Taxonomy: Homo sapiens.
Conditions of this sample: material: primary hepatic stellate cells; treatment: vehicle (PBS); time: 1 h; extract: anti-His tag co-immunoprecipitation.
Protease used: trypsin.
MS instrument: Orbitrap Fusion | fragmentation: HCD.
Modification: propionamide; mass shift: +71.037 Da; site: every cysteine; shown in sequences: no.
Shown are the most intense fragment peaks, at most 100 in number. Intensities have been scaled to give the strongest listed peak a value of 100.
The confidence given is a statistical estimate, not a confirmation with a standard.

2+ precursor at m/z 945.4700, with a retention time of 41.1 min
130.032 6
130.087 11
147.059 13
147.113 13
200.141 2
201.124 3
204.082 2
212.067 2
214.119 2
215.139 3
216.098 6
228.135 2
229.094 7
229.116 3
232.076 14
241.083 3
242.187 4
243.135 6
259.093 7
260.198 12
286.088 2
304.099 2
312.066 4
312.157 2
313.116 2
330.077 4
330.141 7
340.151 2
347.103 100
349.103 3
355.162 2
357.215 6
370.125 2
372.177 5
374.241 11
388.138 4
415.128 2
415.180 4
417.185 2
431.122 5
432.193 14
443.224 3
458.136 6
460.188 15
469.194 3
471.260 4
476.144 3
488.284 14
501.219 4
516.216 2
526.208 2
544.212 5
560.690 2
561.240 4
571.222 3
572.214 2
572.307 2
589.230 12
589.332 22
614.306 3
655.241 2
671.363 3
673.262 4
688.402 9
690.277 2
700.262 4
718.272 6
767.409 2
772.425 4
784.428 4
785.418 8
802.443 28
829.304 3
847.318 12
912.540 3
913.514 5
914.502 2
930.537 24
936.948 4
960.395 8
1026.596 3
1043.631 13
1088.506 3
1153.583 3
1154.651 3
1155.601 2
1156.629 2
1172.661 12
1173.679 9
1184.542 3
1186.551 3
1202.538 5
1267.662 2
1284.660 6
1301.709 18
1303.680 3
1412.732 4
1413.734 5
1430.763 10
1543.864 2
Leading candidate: CGDLEEELKNVTNNLK, near certain
Formula: C78H132N22O30S | Theoretical neutral mass: 1888.9200 Da | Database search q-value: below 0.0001 | Species: Homo sapiens | Precursor neutral mass: 1888.925 Da | Residues whose order the peaks leave open: C1-G2
Assigned peaks:
m/z 130.087: y1-NH3
m/z 147.059: a1
m/z 147.113: y1
m/z 200.141: int(NL-CO)
m/z 201.124: int(VT)
m/z 204.082: a2
m/z 214.119: int(NV)
m/z 215.139: int(LE-CO)
m/z 216.098: int(TN)
m/z 228.135: int(NL)
m/z 229.094: int(NN)
m/z 232.076: b2
m/z 241.083: int(EE-H2O)
m/z 242.187: y2-H2O
m/z 243.135: int(LE)
m/z 259.093: int(EE)
m/z 260.198: y2
m/z 330.141: int(TNN)
m/z 347.103: b3
m/z 357.215: y3-NH3
m/z 370.125: int(EEE-H2O)
m/z 372.177: int(LEE)
m/z 374.241: y3
m/z 388.138: int(EEE)
m/z 415.180: int(GDLE)
m/z 432.193: a4
m/z 443.224: int(TNNL)
m/z 460.188: b4
m/z 471.260: y4-NH3
m/z 488.284: y4
m/z 501.219: int(LEEE)
m/z 561.240: a5
m/z 571.222: b5-H2O
m/z 572.307: y5-NH3
m/z 589.230: b5
m/z 589.332: y5
m/z 688.402: y6
m/z 690.277: a6
m/z 700.262: b6-H2O
m/z 718.272: b6
m/z 772.425: y13²⁺
m/z 784.428: y7-H2O
m/z 785.418: y7-NH3
m/z 802.443: y7
m/z 829.304: b7-H2O
m/z 847.318: b7
m/z 913.514: y8-NH3
m/z 930.537: y8
m/z 960.395: b8
m/z 1026.596: y9-NH3
m/z 1043.631: y9
m/z 1088.506: b9
m/z 1154.651: y10-H2O
m/z 1172.661: y10
m/z 1202.538: b10
m/z 1301.709: y11
m/z 1412.732: y12-H2O
m/z 1413.734: y12-NH3
m/z 1430.763: y12